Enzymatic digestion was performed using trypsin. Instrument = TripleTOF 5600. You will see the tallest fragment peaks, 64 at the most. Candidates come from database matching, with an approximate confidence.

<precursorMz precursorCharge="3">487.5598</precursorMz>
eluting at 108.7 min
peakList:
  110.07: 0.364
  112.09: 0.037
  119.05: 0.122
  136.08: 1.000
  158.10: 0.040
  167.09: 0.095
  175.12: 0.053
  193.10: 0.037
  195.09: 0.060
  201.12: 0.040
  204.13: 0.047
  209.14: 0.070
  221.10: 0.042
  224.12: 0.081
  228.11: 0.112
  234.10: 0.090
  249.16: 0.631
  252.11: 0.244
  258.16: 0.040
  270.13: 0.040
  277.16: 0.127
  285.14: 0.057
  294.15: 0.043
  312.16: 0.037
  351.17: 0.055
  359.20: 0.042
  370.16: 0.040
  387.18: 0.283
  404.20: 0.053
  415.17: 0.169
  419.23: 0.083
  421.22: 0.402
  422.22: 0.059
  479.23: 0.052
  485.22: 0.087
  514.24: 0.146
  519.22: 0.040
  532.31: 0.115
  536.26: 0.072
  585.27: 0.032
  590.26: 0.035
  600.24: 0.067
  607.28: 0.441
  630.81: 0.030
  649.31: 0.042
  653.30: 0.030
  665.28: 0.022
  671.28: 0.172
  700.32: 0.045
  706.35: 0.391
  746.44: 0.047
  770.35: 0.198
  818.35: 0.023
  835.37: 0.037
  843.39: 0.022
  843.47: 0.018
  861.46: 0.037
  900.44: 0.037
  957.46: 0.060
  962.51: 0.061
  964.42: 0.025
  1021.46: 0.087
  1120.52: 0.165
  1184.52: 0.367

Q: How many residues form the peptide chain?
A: 12 residues long.

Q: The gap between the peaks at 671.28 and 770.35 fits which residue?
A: Spacing 99.07 -> valine (V), residue mass 99.07.

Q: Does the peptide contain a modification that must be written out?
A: Yes, the peptide has oxidation on M11.

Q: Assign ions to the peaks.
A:
175.12,y1
485.22,y3
600.24,y4
671.28,y5
770.35,y6
964.42,y8
1021.46,y9
1184.52,y10
649.31,y11 2+
277.16,b2
258.16,y2-CH4SO
421.22,y3-CH4SO
607.28,y5-CH4SO
706.35,y6-CH4SO
900.44,y8-CH4SO
957.46,y9-CH4SO
1120.52,y10-CH4SO
479.23,b4-H2O
536.26,b5-H2O
422.22,b8-H2O 2+
249.16,a2
195.09,internal-GH
415.17,internal-YGGH
110.07,immonium H
136.08,immonium Y

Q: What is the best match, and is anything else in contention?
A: YIYGGHVADYM(ox)R - confident, 99%

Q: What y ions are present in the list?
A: y1, y3, y4, y5, y6, y8, y9, y10 and y11.

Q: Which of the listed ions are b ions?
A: b2.